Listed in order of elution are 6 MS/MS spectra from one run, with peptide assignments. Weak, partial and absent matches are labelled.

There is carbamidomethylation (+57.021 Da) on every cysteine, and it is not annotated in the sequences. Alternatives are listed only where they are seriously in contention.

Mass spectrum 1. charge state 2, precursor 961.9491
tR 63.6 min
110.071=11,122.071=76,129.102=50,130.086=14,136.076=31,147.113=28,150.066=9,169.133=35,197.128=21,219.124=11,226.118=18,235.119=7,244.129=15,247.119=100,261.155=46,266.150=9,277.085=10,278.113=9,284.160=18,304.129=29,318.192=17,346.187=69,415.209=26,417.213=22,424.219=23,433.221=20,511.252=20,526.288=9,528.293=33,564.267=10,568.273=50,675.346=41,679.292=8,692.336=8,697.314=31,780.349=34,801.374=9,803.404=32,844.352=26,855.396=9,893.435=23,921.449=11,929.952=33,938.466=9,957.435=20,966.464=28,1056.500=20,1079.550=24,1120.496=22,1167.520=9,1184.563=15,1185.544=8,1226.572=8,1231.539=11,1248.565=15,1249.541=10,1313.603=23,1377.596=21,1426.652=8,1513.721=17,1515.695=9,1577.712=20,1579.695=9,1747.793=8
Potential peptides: {"HPVS[+27.9949]LEQYLMEGSYNK": "medium, 80%"}
Marked peaks:
110.071: imm H
129.102: y(1)-H2O
130.086: y(1)-NH3
136.076: imm Y
147.113: y(1)
235.119: b(2)
244.129: y(2)-NH3
261.155: y(2)
424.219: y(3)
511.252: y(4)
568.273: y(5)
697.314: y(6)

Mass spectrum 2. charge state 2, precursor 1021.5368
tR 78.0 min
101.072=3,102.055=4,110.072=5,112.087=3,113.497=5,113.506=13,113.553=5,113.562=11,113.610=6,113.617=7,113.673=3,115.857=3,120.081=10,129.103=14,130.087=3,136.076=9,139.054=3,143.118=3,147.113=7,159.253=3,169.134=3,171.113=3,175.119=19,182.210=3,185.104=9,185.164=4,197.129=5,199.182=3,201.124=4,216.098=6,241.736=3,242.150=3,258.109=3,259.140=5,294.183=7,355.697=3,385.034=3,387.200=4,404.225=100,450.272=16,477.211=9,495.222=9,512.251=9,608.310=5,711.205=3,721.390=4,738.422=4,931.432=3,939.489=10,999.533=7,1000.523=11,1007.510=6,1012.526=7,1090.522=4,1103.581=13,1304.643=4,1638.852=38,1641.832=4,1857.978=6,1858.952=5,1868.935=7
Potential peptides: {"[+27.9949]-RPTELLSNPQFIVDGATR": "low, 40%"}
Marked peaks:
101.072: imm Q
102.055: imm E
112.087: imm R-NH3
120.081: imm F
175.119: y(1)
185.104: b(1)
201.124: internal LS
259.140: y(2)-NH3
387.200: y(4)-NH3
404.225: y(4)
495.222: b(4)-NH3
512.251: b(4)
608.310: b(5)-NH3
721.390: b(6)-NH3
738.422: b(6)
939.489: b(8)
1012.526: prec-H2O²⁺
1103.581: y(10)
1304.643: y(12)
1638.852: b(14)
1641.832: y(15)-H2O
1857.978: y(17)

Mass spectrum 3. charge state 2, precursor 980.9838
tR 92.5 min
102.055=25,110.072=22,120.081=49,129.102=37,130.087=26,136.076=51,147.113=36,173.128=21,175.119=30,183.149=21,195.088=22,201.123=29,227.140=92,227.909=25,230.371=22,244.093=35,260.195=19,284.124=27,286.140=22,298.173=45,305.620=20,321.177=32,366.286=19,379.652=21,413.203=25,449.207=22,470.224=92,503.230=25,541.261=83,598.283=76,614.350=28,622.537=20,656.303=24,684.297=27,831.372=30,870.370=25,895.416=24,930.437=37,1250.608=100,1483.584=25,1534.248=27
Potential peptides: {"[+27.9949]-VVADGAGLPGEDWVFVSSK": "fairly high, 90%"}
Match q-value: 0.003; Residues whose order the peaks leave open: V1-V2, P9-V16
Marked peaks:
102.055: imm E
120.081: imm F
129.102: y(1)-H2O
130.087: y(1)-NH3
147.113: y(1)
227.140: b(2)
244.093: internal ADG
284.124: internal PGE
286.140: internal VAD
298.173: b(3)
321.177: y(3)
413.203: b(4)
470.224: b(5)
541.261: b(6)
598.283: b(7)
684.297: internal PGEDWV
1250.608: y(11)

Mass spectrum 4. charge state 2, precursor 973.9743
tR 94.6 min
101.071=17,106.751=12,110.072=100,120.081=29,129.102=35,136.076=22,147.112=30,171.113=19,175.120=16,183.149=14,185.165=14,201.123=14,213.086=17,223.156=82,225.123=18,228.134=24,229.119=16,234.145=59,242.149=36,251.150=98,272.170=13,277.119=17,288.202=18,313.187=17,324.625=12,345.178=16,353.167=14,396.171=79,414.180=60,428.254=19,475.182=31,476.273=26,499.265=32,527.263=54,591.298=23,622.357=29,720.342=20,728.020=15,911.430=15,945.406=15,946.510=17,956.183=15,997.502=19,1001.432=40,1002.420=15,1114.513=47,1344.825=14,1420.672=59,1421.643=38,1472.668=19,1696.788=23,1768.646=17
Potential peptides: {"HLM[+31.9898]LPDFDLLEDIESK": "fairly high, 90%"}
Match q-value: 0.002; Residues whose order the peaks leave open: H1-L2, P5-D8, I13-E14
Marked peaks:
110.072: imm H
120.081: imm F
129.102: y(1)-H2O
147.112: y(1)
201.123: internal DL-CO
213.086: internal PD
223.156: a(2)
229.119: internal DL
234.145: y(2)
251.150: b(2)
277.119: internal LM[+31.9898]
345.178: y(3)-H2O
396.171: b(3)-H2O
414.180: b(3)
475.182: internal PDFD
476.273: y(4)
527.263: b(4)
591.298: y(5)
720.342: y(6)
946.510: y(8)
1001.432: b(8)
1114.513: b(9)
1420.672: y(12)
1696.788: y(14)

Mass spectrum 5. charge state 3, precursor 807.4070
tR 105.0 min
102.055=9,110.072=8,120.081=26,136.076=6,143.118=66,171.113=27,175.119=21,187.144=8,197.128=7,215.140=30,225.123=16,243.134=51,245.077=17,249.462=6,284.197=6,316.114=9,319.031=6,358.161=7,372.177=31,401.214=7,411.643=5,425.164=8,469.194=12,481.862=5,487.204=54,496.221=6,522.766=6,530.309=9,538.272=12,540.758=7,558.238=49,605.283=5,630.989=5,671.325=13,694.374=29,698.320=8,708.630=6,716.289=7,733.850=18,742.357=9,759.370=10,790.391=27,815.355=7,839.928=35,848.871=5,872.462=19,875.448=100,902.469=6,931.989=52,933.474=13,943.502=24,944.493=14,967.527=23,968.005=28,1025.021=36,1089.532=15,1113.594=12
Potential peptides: {"[+27.9949]-TIEDAIAVLSVAEEAADRHPER": "fairly high, 90%"}
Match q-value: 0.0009; Residues whose order the peaks leave open: T1-I2, S10-A12, E14-D17, P20-E21
Marked peaks:
102.055: a(1)
110.072: imm H
143.118: internal AV-CO
171.113: internal AV
175.119: y(1)
215.140: a(2)
225.123: b(2)-H2O
243.134: b(2)
245.077: internal ED
284.197: internal IAV
316.114: internal EDA
358.161: internal IED
372.177: b(3)
401.214: y(3)
469.194: b(4)-H2O
487.204: b(4)
538.272: y(4)
540.758: y(9)²⁺
558.238: b(5)
605.283: y(10)²⁺
671.325: b(6)
694.374: y(5)
733.850: y(13)²⁺
742.357: b(7)
790.391: y(14)²⁺
839.928: y(15)²⁺
875.448: y(16)²⁺
931.989: y(17)²⁺
1025.021: y(19)²⁺
1089.532: y(20)²⁺

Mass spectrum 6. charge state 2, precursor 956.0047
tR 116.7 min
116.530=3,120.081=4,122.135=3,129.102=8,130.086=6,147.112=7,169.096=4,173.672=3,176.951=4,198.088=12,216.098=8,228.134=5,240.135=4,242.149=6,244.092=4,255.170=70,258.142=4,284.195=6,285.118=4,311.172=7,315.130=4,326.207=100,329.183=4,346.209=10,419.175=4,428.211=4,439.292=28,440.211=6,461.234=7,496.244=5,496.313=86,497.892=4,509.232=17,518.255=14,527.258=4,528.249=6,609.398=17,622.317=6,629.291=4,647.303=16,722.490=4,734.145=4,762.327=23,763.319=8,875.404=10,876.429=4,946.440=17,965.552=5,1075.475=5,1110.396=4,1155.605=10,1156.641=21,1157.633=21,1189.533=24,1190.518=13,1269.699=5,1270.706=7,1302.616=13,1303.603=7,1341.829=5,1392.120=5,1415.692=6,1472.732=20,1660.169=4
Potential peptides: {"[+27.9949]-ILAIGLINEALDEGDAQK": "fairly high, 90%"}
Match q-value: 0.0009; Residues whose order the peaks leave open: I1-L2, A16-Q17
Marked peaks:
129.102: y(1)-H2O
130.086: y(1)-NH3
147.112: y(1)
216.098: internal NE-CO
228.134: internal IN
242.149: internal AIG
244.092: internal NE
255.170: b(2)
258.142: y(2)-NH3
284.195: internal IGL
315.130: internal NEA
326.207: b(3)
329.183: y(3)-NH3
346.209: y(3)
428.211: internal INEA
439.292: b(4)
461.234: y(4)
496.313: b(5)
518.255: y(5)
609.398: b(6)
629.291: y(6)-H2O
647.303: y(6)
722.490: b(7)
762.327: y(7)
875.404: y(8)
946.440: y(9)
1075.475: y(10)
1189.533: y(11)
1302.616: y(12)
1415.692: y(13)
1472.732: y(14)

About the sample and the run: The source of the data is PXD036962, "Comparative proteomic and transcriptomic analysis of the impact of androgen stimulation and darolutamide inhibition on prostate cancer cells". Organism(s): Homo sapiens. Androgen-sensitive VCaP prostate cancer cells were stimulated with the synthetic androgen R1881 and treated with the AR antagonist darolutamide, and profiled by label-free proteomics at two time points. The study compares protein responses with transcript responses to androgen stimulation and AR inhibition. Conditions of this sample: strain: VCaP; material: prostate cancer cell line. Protease used: trypsin. Spectra from Q Exactive Plus, fragmentation method HCD.